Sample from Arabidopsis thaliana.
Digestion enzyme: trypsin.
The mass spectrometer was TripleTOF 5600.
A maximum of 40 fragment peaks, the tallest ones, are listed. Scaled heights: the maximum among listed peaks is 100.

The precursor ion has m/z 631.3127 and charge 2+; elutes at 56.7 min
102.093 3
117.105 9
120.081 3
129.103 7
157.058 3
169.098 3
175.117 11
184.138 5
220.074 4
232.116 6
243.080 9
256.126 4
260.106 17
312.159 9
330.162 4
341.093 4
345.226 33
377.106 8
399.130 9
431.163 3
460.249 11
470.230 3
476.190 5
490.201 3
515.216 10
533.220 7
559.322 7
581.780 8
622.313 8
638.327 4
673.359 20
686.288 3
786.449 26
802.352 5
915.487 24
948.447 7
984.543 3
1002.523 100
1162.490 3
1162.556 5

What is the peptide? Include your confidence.
VC[Carbamidomethyl]SELNVDGLR
Confidence in the match: 99%

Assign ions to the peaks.
y9	1002.52
y3	345.23
y7	786.45
y8	915.49
y6	673.36
b2	260.11
y4	460.25
y1	175.12
y10++	581.78
parent-H2O++	622.31
y5	559.32
y10	1162.56
b4	476.19
C[Carbamidomethyl]SEL internal	490.20
b6-NH3	686.29

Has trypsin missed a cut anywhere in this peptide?
None were missed.

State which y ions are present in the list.
y1, y3, y4, y5, y6, y7, y8, y9 and y10.

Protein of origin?
Magnesium-chelatase subunit ChlI-1, chloroplastic (CHLI1, P16127), residues 353 to 363 (not unique: other genes encoding it, 1).